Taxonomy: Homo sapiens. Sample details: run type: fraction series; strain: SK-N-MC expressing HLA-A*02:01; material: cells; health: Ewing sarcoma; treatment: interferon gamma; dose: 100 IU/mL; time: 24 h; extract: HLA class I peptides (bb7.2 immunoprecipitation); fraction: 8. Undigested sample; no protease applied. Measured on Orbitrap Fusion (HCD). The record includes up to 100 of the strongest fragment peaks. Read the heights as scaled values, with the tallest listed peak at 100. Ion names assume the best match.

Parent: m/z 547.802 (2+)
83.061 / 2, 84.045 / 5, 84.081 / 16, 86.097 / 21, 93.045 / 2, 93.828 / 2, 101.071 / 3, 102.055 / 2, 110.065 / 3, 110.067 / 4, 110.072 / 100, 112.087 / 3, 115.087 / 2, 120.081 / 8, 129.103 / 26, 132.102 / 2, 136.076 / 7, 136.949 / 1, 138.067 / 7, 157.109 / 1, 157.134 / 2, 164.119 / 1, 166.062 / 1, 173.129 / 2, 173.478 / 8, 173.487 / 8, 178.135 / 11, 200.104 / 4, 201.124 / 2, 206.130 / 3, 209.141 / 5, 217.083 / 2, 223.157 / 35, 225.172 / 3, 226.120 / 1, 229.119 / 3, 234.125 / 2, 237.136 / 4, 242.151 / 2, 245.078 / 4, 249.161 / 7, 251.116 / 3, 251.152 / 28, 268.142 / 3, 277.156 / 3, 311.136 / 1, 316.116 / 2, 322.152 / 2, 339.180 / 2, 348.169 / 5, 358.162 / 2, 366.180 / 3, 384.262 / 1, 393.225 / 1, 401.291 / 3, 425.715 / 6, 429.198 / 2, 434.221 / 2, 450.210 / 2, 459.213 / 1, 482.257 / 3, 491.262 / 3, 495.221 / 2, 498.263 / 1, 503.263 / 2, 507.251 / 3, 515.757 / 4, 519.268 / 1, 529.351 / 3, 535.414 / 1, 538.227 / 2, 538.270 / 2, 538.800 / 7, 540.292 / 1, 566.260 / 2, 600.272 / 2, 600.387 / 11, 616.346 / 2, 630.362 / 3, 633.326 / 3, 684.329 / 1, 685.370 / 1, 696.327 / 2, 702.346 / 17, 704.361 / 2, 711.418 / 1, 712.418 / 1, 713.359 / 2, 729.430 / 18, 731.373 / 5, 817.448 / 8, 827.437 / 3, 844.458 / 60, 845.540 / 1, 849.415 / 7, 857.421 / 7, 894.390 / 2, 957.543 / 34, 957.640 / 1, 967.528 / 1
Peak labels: {"y1": 132.102, "y3": 401.291, "y4": 529.351, "y5": 600.387, "y6": 729.430, "y7": 844.458, "y8": 957.543, "b2": 251.152, "b3": 366.180, "b4": 495.221, "b5": 566.260, "b7 2+": 425.715, "b8 2+": 482.257, "y3-NH3": 384.262, "y6-H2O": 711.418, "y7-NH3": 827.437, "b3-H2O": 348.169, "a2": 223.157, "a5": 538.270, "precursor-H2O 2+": 538.800, "int AQ": 200.104, "int LD-CO": 201.124, "int DE-CO": 217.083, "int LD": 229.119, "int DE": 245.078, "int DEA": 316.116, "int LDE": 358.162, "int LDEA": 429.198, "E-H2O immonium": 84.045, "L/I immonium": 86.097, "Q immonium": 101.071, "E immonium": 102.055, "H immonium": 110.072, "R-NH3 immonium": 112.087}
Suggested sequence: HLDEAQRLL - firm
PTMs: none | Chemical formula: C47H79N15O15 | Calculated mass: 1093.5880 Da | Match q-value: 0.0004 | Precursor neutral mass: 1093.589 Da